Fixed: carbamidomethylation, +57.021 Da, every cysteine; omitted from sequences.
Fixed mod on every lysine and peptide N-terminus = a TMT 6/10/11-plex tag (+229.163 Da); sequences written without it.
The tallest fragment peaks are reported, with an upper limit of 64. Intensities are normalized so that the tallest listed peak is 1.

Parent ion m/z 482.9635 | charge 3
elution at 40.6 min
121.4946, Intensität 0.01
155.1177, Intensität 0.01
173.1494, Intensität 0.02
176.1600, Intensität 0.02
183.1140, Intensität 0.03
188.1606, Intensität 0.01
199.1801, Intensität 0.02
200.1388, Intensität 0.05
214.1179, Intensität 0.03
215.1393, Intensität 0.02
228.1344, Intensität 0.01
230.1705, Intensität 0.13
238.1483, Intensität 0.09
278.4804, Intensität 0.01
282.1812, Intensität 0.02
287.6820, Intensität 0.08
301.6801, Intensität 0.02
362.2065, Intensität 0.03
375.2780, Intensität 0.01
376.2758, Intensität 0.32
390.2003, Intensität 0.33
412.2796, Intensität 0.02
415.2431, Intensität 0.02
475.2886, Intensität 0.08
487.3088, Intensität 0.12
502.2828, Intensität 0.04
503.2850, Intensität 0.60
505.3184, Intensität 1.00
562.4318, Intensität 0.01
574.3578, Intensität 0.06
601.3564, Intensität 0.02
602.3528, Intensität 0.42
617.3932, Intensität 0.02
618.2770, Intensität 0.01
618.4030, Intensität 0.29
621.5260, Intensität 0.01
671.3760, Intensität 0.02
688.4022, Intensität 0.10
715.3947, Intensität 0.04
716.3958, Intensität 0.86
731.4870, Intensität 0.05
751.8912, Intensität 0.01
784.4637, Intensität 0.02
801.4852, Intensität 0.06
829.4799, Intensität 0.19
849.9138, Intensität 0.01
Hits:
1) CLVNLIEK [0.99]
Modifications: only the fixed ones
Elemental formula: C59[13C]8H117N13[15N]2O17S
Precursor mass error: +0.3 ppm
Intensity explained: 88%
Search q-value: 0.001
Taxon: Homo sapiens
Peak annotations: 200.1388 -> NL-CO internal | 214.1179 -> VN internal | 228.1344 -> NL internal | 230.1705 -> tag ion | 362.2065 -> a1 | 376.2758 -> y1 | 390.2003 -> b1 | 475.2886 -> a2 | 487.3088 -> y2-H2O | 503.2850 -> b2 | 505.3184 -> y2 | 574.3578 -> a3 | 602.3528 -> b3 | 618.4030 -> y3 | 688.4022 -> a4 | 716.3958 -> b4 | 731.4870 -> y4 | 801.4852 -> a5 | 829.4799 -> b5

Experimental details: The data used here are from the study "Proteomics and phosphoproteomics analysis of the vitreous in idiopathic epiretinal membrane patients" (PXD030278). The sample derives from Homo sapiens. Sample conditions: material: vitreous humor. Enzyme: trypsin. For these measurements the instrument was Orbitrap Exploris 480 and fragmentation was done by HCD.